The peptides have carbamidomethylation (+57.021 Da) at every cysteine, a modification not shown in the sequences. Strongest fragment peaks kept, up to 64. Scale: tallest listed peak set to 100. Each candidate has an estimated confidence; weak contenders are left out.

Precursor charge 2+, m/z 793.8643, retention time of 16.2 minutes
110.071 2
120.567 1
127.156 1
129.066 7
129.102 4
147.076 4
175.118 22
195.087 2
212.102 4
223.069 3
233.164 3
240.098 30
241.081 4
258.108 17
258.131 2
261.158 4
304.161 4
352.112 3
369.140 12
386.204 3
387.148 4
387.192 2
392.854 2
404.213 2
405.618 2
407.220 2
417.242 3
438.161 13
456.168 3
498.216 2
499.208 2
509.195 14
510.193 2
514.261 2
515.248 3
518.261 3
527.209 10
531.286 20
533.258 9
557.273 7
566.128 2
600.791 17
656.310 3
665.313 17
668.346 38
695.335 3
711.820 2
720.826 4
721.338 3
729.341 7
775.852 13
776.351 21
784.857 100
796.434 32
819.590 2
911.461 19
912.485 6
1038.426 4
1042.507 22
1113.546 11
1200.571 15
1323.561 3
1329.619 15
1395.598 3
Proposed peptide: EQESAMDKHNLER
Reliability: 0.99
Theoretical neutral mass: 1585.7155 Da
Error: -0.9 ppm
Source protein: General transcription factor 3C polypeptide 1 (GTF3C1, Q12789)
Observed mass: 1585.714 Da
Ions assigned:
110.071 2 immonium H
120.567 1 none
127.156 1 none
129.066 7 none
129.102 4 none
147.076 4 none
175.118 22 y1
195.087 2 none
212.102 4 none
223.069 3 none
233.164 3 none
240.098 30 b2-H2O
241.081 4 b2-NH3
258.108 17 b2
258.131 2 none
261.158 4 none
304.161 4 y2
352.112 3 none
369.140 12 b3-H2O
386.204 3 none
387.148 4 b3
387.192 2 none
392.854 2 none
404.213 2 none
405.618 2 none
407.220 2 none
417.242 3 y3
438.161 13 none
456.168 3 b4-H2O
498.216 2 none
499.208 2 none
509.195 14 none
510.193 2 none
514.261 2 y4-NH3
515.248 3 none
518.261 3 none
527.209 10 b5-H2O
531.286 20 y4
533.258 9 none
557.273 7 y9²⁺
566.128 2 none
600.791 17 y10²⁺
656.310 3 y11-H2O²⁺
665.313 17 y11²⁺
668.346 38 y5
695.335 3 none
711.820 2 none
720.826 4 y12-NH3²⁺
721.338 3 none
729.341 7 y12²⁺
775.852 13 none
776.351 21 none
784.857 100 precursor-H2O²⁺
796.434 32 y6
819.590 2 none
911.461 19 y7
912.485 6 none
1038.426 4 b9-H2O
1042.507 22 y8
1113.546 11 y9
1200.571 15 y10
1323.561 3 none
1329.619 15 y11
1395.598 3 none

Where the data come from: organism=Homo sapiens. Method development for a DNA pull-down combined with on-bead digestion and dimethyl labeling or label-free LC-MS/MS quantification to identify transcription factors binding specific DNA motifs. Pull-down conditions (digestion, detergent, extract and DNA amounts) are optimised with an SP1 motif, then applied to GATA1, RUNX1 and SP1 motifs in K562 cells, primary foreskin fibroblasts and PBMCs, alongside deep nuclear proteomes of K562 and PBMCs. Sample conditions: strain: K562; treatment: none (nuclear proteome); extract: nuclear extract, FASP digest; method: label-free, SAX fractionation; fraction: SAX pH 8. Proteolytic enzyme: trypsin. The technique used to fragment the peptides was HCD.